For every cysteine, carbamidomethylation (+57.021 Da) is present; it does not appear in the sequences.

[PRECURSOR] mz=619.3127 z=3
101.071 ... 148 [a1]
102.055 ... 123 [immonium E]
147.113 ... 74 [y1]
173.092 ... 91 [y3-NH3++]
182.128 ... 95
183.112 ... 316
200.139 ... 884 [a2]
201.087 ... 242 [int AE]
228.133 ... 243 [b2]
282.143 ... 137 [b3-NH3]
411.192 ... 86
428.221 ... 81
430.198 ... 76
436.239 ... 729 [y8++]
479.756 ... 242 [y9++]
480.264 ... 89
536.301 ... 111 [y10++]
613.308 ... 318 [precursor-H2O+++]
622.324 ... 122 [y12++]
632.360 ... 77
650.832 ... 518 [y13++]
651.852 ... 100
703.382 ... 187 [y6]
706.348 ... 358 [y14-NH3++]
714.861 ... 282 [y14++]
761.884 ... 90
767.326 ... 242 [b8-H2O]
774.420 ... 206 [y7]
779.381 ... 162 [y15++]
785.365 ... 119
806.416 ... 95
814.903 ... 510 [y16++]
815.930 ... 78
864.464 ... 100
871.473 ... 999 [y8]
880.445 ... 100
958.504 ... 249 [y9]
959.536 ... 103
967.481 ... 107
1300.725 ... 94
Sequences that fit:
1. QVAEQGGDLSPAANRSQK [0.99]
PTMs: none | Theoretical neutral mass: 1854.9184 Da | Mass error: -1.1 ppm | Matched intensity: 80% | Bonds covered: 11 of 17 | Neutral mass: 1854.916 Da

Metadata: Taxonomy: Homo sapiens. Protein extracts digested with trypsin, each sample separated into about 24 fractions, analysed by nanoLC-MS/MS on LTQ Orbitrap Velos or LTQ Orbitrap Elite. Protease used: trypsin. Fragmentation by HCD.